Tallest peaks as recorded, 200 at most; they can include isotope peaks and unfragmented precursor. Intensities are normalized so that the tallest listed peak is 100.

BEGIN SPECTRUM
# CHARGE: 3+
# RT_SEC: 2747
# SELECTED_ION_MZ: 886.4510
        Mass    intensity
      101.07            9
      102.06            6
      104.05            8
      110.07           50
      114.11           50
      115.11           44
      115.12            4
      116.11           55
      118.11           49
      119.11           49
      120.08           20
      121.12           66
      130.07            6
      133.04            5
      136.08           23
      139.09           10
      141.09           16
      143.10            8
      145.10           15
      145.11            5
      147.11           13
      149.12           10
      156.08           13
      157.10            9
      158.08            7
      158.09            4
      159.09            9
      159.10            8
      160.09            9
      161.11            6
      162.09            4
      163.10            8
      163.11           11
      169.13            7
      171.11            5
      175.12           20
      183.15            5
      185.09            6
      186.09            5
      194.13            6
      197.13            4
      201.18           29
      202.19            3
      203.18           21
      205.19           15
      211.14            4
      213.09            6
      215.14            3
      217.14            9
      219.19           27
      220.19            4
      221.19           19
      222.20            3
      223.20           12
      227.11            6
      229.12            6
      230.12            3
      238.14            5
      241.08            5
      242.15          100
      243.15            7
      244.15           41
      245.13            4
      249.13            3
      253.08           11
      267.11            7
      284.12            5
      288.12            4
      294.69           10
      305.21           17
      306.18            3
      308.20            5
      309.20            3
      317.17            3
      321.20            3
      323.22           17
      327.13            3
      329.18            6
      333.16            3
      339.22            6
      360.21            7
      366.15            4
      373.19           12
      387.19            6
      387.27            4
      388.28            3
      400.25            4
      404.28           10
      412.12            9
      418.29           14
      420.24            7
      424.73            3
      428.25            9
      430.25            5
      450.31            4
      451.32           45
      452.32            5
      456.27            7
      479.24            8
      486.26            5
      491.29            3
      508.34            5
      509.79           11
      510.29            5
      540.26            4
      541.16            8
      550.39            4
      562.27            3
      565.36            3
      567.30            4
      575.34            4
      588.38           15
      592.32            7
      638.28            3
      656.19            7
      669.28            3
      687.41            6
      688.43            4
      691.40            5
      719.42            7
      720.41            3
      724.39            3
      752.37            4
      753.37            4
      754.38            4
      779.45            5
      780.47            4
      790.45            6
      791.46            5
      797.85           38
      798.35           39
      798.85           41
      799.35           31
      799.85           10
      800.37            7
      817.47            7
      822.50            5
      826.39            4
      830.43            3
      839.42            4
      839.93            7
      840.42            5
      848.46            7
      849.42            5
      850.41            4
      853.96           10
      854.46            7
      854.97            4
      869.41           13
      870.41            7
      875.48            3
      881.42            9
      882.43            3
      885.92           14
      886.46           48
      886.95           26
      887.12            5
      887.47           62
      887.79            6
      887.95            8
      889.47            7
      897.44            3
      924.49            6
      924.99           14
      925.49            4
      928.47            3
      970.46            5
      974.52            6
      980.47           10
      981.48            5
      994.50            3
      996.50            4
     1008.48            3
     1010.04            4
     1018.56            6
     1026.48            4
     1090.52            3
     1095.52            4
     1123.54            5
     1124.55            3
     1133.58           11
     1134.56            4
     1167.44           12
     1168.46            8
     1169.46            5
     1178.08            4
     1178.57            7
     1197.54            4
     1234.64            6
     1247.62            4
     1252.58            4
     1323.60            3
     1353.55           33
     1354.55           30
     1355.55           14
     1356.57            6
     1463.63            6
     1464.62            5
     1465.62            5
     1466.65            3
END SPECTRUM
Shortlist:
- IMQLEHELEEATTNGLEMHK(+304.21) - 85%
- something unlisted - 15%
Molecular formula: C106[13C]7H185N30[15N]O38S2; Cleavages seen: 14 of 19; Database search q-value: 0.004; Protein: Putative transport and Golgi organization protein 1 (C7M84_009288, A0A3R7QMM2); Protein positions: 940-959; Protein's organism: Penaeus vannamei; Precursor neutral mass: 2656.331 Da; Order not shown by the fragments: I1-M2, E5-H6, T12-N14, G15-L16
Ions assigned:
- tag reporter, 121.12
- tag reporter, 116.11
- tag reporter, 114.11
- immonium H, 110.07
- tag reporter, 118.11
- tag reporter, 119.11
- y1, 451.32
- tag reporter, 115.11
- cleaved tag, 305.21
- y2, 588.38
- b3, 373.19
- y6++, 509.79
- y2++, 294.69
- immonium Q, 101.07
- a2, 217.14
- b7, 881.42
- immonium M, 104.05
- y3, 719.42
- y3++, 360.21
- y4, 848.46
- y6, 1018.56
- immonium E, 102.06
- b9, 1123.54
- y1 M+1, 452.32
- y6++ M+1, 510.29
- b4, 486.26
- b2, 245.13
- b10, 1252.58
- b6, 752.37
- y17-NH3++, 1134.56
- b18-H2O++, 1026.48
- tag reporter, 115.12
- b8, 994.50
- y4-H2O, 830.43
- b11, 1323.60
- b9 M+1, 1124.55
- b9++, 562.27
- b7 M+1, 882.43
- y4++, 424.73

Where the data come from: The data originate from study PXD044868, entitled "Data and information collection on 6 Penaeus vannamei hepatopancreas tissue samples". The sample was sourced from Penaeus vannamei. The sample: material: hepatopancreas; treatment: white spot syndrome virus infection; time: 12 h post infection. enzyme=trypsin. The instrument was Q Exactive HF.